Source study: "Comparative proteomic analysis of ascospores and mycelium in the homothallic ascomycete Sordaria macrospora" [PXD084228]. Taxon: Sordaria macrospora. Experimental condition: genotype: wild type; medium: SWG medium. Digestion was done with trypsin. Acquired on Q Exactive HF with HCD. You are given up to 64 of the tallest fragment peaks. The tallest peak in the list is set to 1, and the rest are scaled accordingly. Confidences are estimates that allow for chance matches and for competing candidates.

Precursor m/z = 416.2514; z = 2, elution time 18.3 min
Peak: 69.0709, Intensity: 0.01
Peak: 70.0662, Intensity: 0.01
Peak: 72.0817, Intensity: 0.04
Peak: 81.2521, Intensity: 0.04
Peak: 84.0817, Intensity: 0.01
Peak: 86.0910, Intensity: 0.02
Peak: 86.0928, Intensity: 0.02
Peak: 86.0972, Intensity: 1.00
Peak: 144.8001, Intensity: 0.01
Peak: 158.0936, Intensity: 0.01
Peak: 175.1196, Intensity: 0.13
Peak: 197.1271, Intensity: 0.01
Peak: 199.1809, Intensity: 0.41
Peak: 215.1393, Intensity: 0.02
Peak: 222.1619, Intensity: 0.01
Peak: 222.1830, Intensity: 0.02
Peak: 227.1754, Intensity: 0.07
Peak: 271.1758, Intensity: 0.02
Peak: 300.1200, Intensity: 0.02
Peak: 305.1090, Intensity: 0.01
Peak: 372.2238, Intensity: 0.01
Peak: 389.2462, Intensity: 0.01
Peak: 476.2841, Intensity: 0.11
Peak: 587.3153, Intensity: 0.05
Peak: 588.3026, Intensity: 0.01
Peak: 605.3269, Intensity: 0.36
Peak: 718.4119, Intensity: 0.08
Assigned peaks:
ion	m/z
imm(L/I)	86.10
y1-NH3	158.09
y1	175.12
internal-TL-H2O	197.13
a2	199.18
internal-TL	215.14
b2	227.18
y2-NH3	271.18
y3-NH3	372.22
y4	476.28
y5-H2O	587.32
y5-NH3	588.30
y5	605.33
y6	718.41
Candidate: IIESTLR
Estimated confidence: 0.99
Modifications: none
Elemental formula: C36H66N10O12
Error: +2.5 ppm
Explained intensity: 91%
Backbone bonds with an ion: 4 of 6